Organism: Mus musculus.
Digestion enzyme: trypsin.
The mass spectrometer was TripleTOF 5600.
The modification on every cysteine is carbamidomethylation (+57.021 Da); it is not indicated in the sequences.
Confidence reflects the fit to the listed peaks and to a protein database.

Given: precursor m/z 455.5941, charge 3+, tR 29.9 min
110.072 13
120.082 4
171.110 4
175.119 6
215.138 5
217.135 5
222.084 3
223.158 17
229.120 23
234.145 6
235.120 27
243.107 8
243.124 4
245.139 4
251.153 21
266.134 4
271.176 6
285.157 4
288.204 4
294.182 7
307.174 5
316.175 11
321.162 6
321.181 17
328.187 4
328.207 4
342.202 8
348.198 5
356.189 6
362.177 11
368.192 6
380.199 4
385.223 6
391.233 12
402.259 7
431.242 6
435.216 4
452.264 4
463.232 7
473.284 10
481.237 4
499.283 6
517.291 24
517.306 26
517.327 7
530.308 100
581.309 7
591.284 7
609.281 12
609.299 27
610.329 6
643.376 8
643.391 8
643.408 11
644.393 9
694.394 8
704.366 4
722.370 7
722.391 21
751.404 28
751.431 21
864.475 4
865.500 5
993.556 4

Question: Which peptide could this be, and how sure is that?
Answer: HLETAGILGANIR
Estimated probability: 99%

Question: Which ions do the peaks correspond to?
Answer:
mz,ion
175.119,y1
288.204,y2
473.284,y4
530.308,y5
643.391,y6
251.153,b2
380.199,b3
481.237,b4
609.299,b6
722.391,b7
271.176,y2-17
385.223,y3-17
362.177,b3-18
463.232,b4-18
591.284,b6-18
704.366,b7-18
223.158,a2
581.309,a6
694.394,a7
243.107,internal GAN
110.072,imm. H

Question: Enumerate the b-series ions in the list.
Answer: b2, b3, b4, b6 and b7.

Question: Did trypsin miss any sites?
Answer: No site was missed.